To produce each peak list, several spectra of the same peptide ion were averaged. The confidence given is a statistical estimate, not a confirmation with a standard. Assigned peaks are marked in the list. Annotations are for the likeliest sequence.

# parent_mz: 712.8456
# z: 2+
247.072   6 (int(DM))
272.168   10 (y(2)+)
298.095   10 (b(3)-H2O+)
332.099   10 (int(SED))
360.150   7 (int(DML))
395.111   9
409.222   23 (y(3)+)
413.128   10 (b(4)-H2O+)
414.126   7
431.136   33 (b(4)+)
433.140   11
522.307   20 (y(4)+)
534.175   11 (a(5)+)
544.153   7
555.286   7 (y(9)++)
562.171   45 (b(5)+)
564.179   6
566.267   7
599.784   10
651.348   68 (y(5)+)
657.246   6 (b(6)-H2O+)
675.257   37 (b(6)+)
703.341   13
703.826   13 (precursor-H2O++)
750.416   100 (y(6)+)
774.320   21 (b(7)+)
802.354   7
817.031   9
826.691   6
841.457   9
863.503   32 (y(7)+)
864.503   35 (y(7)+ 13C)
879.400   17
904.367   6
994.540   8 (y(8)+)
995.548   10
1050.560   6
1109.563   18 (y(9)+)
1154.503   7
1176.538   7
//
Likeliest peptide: (ac)-GSEDMLVEIHPR [firm, 99%]
Modifications: acetylation on the N-terminus
Formula: C60H97N17O21S
Calculated mass: 1423.6766 Da
Share of listed intensity explained: 78%

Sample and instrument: Taxonomy: Zea mays. Fragment ions were generated by CID.